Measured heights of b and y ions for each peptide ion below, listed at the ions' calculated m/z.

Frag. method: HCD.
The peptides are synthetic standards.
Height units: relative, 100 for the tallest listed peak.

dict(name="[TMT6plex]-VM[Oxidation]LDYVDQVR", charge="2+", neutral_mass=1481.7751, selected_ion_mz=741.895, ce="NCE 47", peakList={175.119: (95, "y1"), 274.187: (13, "y2"), 329.239: (50, "b1"), 402.246: (100, "y3"), 476.274: (7, "b2"), 517.273: (7, "y4"), 589.358: (1, "b3"), 616.341: (3, "y5"), 704.385: (8, "b4"), 779.405: (30, "y6"), 867.448: (2, "b5"), 894.432: (3, "y7"), 1007.516: (2, "y8")})

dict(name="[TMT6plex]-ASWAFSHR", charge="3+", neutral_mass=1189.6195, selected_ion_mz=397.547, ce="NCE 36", peakList={156.593: (7, "y2++"), 175.119: (75, "y1"), 200.109: (6, "y3++"), 301.207: (46, "b1"), 312.178: (21, "y2"), 388.239: (100, "b2"), 399.210: (80, "y3"), 546.278: (48, "y4"), 574.319: (60, "b3"), 617.315: (32, "y5"), 645.356: (32, "b4")})

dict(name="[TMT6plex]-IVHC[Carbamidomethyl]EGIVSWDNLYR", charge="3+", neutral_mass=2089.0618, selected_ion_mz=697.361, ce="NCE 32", peakList={175.119: (4, "y1"), 290.194: (8, "b3++"), 338.182: (2, "y2"), 343.254: (5, "b1"), 370.210: (15, "b4++"), 434.731: (22, "b5++"), 442.323: (16, "b2"), 451.266: (1, "y3"), 463.242: (100, "b6++"), 519.784: (27, "b7++"), 565.309: (13, "y4"), 569.318: (7, "b8++"), 579.382: (31, "b3"), 612.834: (3, "b9++"), 680.336: (15, "y5"), 739.412: (3, "b4"), 763.387: (3, "b11++"), 824.880: (1, "y13++"), 866.416: (21, "y6"), 868.455: (3, "b5"), 925.476: (10, "b6"), 953.448: (77, "y7"), 1038.560: (7, "b7"), 1052.516: (63, "y8"), 1137.629: (2, "b8"), 1165.600: (7, "y9"), 1222.621: (24, "y10"), 1351.664: (8, "y11"), 1511.695: (2, "y12")})

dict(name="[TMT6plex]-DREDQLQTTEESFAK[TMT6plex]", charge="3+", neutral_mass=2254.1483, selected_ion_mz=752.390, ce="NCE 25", peakList={341.210: (4, "y4++"), 345.197: (8, "b1"), 373.188: (99, "b4++"), 376.276: (41, "y1"), 437.217: (4, "b5++"), 447.313: (59, "y2"), 493.759: (12, "b6++"), 520.777: (5, "y7++"), 557.788: (46, "b7++"), 594.381: (45, "y3"), 608.312: (37, "b8++"), 658.836: (32, "b9++"), 681.413: (55, "y4"), 723.357: (74, "b10++"), 787.878: (100, "b11++"), 810.456: (42, "y5"), 831.394: (62, "b12++"), 904.929: (49, "b13++"), 939.498: (25, "y6"), 940.447: (34, "b14++"), 955.987: (19, "y14++"), 986.510: (6, "b6"), 1040.546: (22, "y7"), 1114.569: (7, "b7"), 1141.594: (18, "y8"), 1510.795: (22, "y11")})

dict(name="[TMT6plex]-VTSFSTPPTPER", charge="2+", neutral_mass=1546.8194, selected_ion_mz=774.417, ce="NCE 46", peakList={175.119: (100, "y1"), 304.162: (3, "y2"), 329.239: (76, "b1"), 401.214: (34, "y3"), 430.286: (38, "b2"), 502.262: (3, "y4"), 517.318: (58, "b3"), 599.315: (7, "y5"), 664.387: (26, "b4"), 696.367: (25, "y6"), 751.419: (25, "b5"), 797.415: (2, "y7"), 852.466: (7, "b6"), 884.447: (3, "y8"), 1031.516: (2, "y9"), 1118.548: (2, "y10"), 1219.595: (2, "y11")})

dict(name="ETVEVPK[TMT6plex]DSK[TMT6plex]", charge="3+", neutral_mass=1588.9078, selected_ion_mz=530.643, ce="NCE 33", peakList={231.098: (3, "b2"), 330.166: (2, "b3"), 376.276: (5, "y1"), 459.209: (4, "b4"), 463.308: (4, "y2"), 468.300: (3, "y4++"), 516.826: (100, "y5++"), 566.361: (14, "y6++"), 578.335: (2, "y3"), 630.882: (15, "y7++"), 680.416: (9, "y8++")})